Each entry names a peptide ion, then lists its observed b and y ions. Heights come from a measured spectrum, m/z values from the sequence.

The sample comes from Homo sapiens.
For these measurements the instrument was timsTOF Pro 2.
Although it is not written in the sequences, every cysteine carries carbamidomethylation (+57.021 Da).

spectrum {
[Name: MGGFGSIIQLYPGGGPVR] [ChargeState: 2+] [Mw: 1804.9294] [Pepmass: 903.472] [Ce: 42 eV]
1413.785: 19 <y(14)>
1321.661: 15 <b(13)>
1269.731: 14 <y(12)>
1167.587: 15 <b(11)>
1156.647: 17 <y(11)>
1043.563: 19 <y(10)>
1004.523: 17 <b(10)>
915.505: 17 <y(9)>
891.439: 20 <b(9)>
802.421: 34 <y(8)>
763.381: 26 <b(8)>
650.297: 25 <b(7)>
639.357: 100 <y(7)>
542.305: 29 <y(6)>
537.213: 13 <b(6)>
450.181: 30 <b(5)>
}

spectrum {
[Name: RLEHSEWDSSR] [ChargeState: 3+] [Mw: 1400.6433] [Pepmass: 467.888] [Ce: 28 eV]
866.364: 48 <y(7)>
779.332: 70 <y(6)>
752.369: 52 <b(6)>
650.289: 40 <y(5)>
623.326: 59 <b(5)>
536.294: 57 <b(4)>
464.210: 100 <y(4)>
399.235: 72 <b(3)>
}

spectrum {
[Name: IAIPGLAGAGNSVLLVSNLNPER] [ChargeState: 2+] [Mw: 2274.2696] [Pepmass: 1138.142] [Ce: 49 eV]
1639.876: 10 <y(16)>
1511.818: 15 <y(14)>
1454.796: 33 <y(13)>
1446.868: 7 <b(16)>
1347.799: 19 <b(15)>
1340.753: 21 <y(12)>
1253.721: 17 <y(11)>
1234.715: 23 <b(14)>
1154.653: 54 <y(10)>
1121.631: 15 <b(13)>
1041.569: 41 <y(9)>
1022.563: 51 <b(12)>
935.531: 32 <b(11)>
928.485: 26 <y(8)>
829.416: 100 <y(7)>
821.488: 44 <b(10)>
764.466: 39 <b(9)>
742.384: 24 <y(6)>
693.429: 29 <b(8)>
636.408: 49 <b(7)>
628.341: 40 <y(5)>
565.371: 72 <b(6)>
515.257: 16 <y(4)>
452.287: 34 <b(5)>
401.214: 54 <y(3)>
395.265: 15 <b(4)>
298.213: 60 <b(3)>
}

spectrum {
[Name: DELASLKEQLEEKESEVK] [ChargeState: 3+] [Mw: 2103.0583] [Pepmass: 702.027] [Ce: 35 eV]
1347.664: 14 <y(11)>
1127.594: 51 <b(10)>
1014.510: 24 <b(9)>
995.023: 61 <y(17)++>
977.479: 40 <y(8)>
930.502: 34 <y(16)++>
929.949: 75 <b(16)++>
886.452: 20 <b(8)>
873.960: 55 <y(15)++>
848.436: 73 <y(7)>
838.441: 32 <y(14)++>
719.393: 17 <y(6)>
591.298: 37 <y(5)>
516.230: 50 <b(5)>
489.243: 26 <y(8)++>
429.198: 49 <b(4)>
424.722: 100 <y(7)++>
358.161: 32 <b(3)>
246.181: 65 <y(2)>
}

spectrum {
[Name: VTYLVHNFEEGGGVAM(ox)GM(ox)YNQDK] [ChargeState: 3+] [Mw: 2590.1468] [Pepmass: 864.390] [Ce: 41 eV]
1573.765: 41 <b(15)>
1502.727: 36 <b(14)>
1346.638: 21 <b(12)>
1302.545: 70 <y(12)>
1289.616: 37 <b(11)>
1232.595: 16 <b(10)>
1196.023: 57 <y(21)++>
1188.502: 49 <y(10)>
1103.552: 9 <b(9)>
1089.434: 23 <y(9)>
1057.949: 51 <y(19)++>
1018.397: 20 <y(8)>
1008.415: 29 <y(18)++>
974.509: 44 <b(8)>
962.932: 73 <b(18)++>
882.864: 35 <y(16)++>
871.361: 69 <y(7)>
814.340: 42 <y(6)>
713.398: 48 <b(6)>
702.333: 41 <b(13)++>
680.287: 40 <y(13)++>
667.305: 60 <y(5)>
616.801: 65 <b(10)++>
594.755: 78 <y(10)++>
576.339: 47 <b(5)>
545.221: 63 <y(9)++>
509.702: 100 <y(8)++>
504.241: 38 <y(4)>
}

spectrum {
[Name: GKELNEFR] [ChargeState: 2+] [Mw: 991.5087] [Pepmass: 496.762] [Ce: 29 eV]
807.400: 100 <y(6)>
678.357: 67 <y(5)>
671.336: 41 <b(6)>
565.273: 60 <y(4)>
451.230: 31 <y(3)>
428.250: 31 <b(4)>
322.187: 18 <y(2)>
315.166: 32 <b(3)>
}

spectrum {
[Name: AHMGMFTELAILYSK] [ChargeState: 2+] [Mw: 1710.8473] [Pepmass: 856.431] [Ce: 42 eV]
1503.759: 25 <y(13)>
1478.717: 22 <b(13)>
1372.718: 8 <y(12)>
1315.697: 24 <y(11)>
1315.654: 37 <b(12)>
1202.570: 76 <b(11)>
1184.656: 61 <y(10)>
1089.486: 36 <b(10)>
1037.588: 30 <y(9)>
1018.448: 72 <b(9)>
936.540: 35 <y(8)>
905.364: 35 <b(8)>
807.497: 78 <y(7)>
776.322: 79 <b(7)>
694.413: 44 <y(6)>
675.274: 42 <b(6)>
623.376: 65 <y(5)>
528.206: 76 <b(5)>
510.292: 84 <y(4)>
397.208: 100 <y(3)>
397.165: 94 <b(4)>
340.144: 75 <b(3)>
234.145: 35 <y(2)>
209.103: 33 <b(2)>
}

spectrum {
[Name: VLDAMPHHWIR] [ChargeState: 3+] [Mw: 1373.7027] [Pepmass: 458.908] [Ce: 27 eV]
845.453: 66 <y(6)>
748.400: 73 <y(5)>
638.324: 93 <y(10)++>
611.341: 41 <y(4)>
581.782: 89 <y(9)++>
524.269: 100 <y(8)++>
474.282: 63 <y(3)>
423.230: 85 <y(6)++>
}

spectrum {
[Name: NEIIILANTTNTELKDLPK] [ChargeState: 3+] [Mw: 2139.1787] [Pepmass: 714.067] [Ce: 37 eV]
1540.822: 13 <b(14)>
1444.764: 2 <y(13)>
1373.727: 24 <y(12)>
1259.684: 21 <y(11)>
1197.647: 34 <b(11)>
1158.636: 27 <y(10)>
1057.589: 25 <y(9)>
949.054: 39 <y(17)++>
949.017: 43 <b(17)++>
943.546: 16 <y(8)>
892.512: 24 <y(16)++>
842.498: 26 <y(7)>
835.970: 100 <y(15)++>
779.428: 60 <y(14)++>
767.466: 11 <b(7)>
722.886: 22 <y(13)++>
687.367: 26 <y(12)++>
630.346: 36 <y(11)++>
600.372: 6 <y(5)>
583.345: 10 <b(5)>
472.277: 20 <y(4)>
470.261: 30 <b(4)>
357.250: 56 <y(3)>
357.177: 30 <b(3)>
244.166: 32 <y(2)>
244.093: 31 <b(2)>
}

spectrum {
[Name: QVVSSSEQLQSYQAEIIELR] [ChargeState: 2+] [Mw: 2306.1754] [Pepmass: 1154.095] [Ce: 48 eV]
1590.849: 58 <y(13)>
1462.790: 55 <y(12)>
1349.706: 11 <y(11)>
1336.638: 51 <b(12)>
1221.647: 29 <y(10)>
1173.575: 59 <b(11)>
1134.615: 81 <y(9)>
1086.543: 43 <b(10)>
971.552: 32 <y(8)>
958.484: 70 <b(9)>
845.400: 77 <b(8)>
843.493: 61 <y(7)>
772.456: 90 <y(6)>
643.414: 67 <y(5)>
530.330: 85 <y(4)>
417.246: 100 <y(3)>
414.235: 63 <b(4)>
327.203: 73 <b(3)>
288.203: 64 <y(2)>
}

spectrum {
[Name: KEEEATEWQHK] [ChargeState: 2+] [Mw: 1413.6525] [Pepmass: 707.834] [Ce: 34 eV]
1268.554: 76 <b(10)>
1157.522: 58 <y(9)>
1028.480: 63 <y(8)>
1003.437: 75 <b(8)>
899.437: 58 <y(7)>
828.400: 67 <y(6)>
817.357: 43 <b(7)>
598.310: 100 <y(4)>
587.267: 87 <b(5)>
412.230: 67 <y(3)>
}

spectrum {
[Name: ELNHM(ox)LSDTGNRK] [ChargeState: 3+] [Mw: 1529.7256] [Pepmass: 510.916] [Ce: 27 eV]
1037.504: 24 <y(9)>
956.414: 51 <b(8)>
890.469: 57 <y(8)>
777.385: 51 <y(7)>
754.355: 45 <b(6)>
690.353: 37 <y(6)>
644.807: 45 <y(11)++>
641.271: 42 <b(5)>
587.785: 79 <y(10)++>
575.326: 60 <y(5)>
529.235: 76 <b(9)++>
519.256: 53 <y(9)++>
494.236: 36 <b(4)>
474.278: 100 <y(4)>
417.257: 39 <y(3)>
377.681: 62 <b(6)++>
288.167: 65 <y(5)++>
}

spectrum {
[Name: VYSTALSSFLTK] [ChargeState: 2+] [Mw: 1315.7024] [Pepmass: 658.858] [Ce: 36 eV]
1217.641: 39 <y(11)>
1069.556: 54 <b(10)>
1054.578: 67 <y(10)>
967.546: 53 <y(9)>
866.498: 86 <y(8)>
795.461: 56 <y(7)>
682.377: 100 <y(6)>
595.345: 62 <y(5)>
522.256: 34 <b(5)>
508.313: 51 <y(4)>
350.171: 82 <b(3)>
263.139: 46 <b(2)>
248.160: 5 <y(2)>
}

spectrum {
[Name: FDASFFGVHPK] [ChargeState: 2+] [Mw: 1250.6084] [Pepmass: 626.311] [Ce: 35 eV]
1105.510: 11 <b(10)>
1104.547: 27 <y(10)>
1008.457: 26 <b(9)>
989.520: 41 <y(9)>
918.483: 18 <y(8)>
871.398: 20 <b(8)>
831.451: 49 <y(7)>
772.330: 13 <b(7)>
715.309: 20 <b(6)>
684.383: 100 <y(6)>
568.240: 14 <b(5)>
537.314: 55 <y(5)>
480.293: 26 <y(4)>
421.172: 11 <b(4)>
381.224: 17 <y(3)>
334.140: 47 <b(3)>
263.103: 18 <b(2)>
244.166: 23 <y(2)>
}